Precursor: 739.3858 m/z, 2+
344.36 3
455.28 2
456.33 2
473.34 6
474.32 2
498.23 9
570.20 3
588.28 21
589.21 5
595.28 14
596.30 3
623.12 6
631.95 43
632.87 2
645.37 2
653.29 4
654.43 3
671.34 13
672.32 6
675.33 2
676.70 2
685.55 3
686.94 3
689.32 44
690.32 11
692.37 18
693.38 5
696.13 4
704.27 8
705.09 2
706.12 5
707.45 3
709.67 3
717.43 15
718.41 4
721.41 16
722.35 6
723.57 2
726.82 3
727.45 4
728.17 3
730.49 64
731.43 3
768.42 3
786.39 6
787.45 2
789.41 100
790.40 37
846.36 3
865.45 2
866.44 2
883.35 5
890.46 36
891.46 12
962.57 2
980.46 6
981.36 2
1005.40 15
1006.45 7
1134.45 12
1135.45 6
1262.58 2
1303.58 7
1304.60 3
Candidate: SKKEDTPPPPPER (99%)
Mods: none
Molecular formula: C64H104N18O22
Theoretical neutral mass: 1476.7573 Da
Mass error: -0.1 ppm
Backbone bonds with an ion: 9 of 12
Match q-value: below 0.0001
Observed mass: 1476.757 Da
Marked peaks: 455.28 = b4-H2O, 456.33 = b4-NH3, 473.34 = b4, 474.32 = b4+i, 498.23 = y4, 570.20 = b5-H2O, 588.28 = b5, 589.21 = b5+i, 595.28 = y5, 596.30 = y5+i, 631.95 = y11(2+), 671.34 = b6-H2O, 675.33 = y6-NH3, 689.32 = b6, 690.32 = b6+i, 692.37 = y6, 693.38 = y6+i, 730.49 = p-H2O(2+), 768.42 = b7-H2O, 786.39 = b7, 787.45 = b7+i, 789.41 = y7, 790.40 = y7+i, 865.45 = b8-H2O, 866.44 = b8-NH3, 883.35 = b8, 890.46 = y8, 891.46 = y8+i, 962.57 = b9-H2O, 980.46 = b9, 981.36 = b9+i, 1005.40 = y9, 1006.45 = y9+i, 1134.45 = y10, 1135.45 = y10+i, 1262.58 = y11, 1303.58 = b12, 1304.60 = b12+i

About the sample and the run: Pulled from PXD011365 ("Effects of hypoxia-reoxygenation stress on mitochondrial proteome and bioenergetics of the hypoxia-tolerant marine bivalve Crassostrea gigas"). Source organism: Magallana gigas. Experimental condition: material: gill mitochondria; extract: phosphoprotein-enriched mitochondrial proteins. The protease used was trypsin. Expect fragment mass errors of up to 0.5 m/z.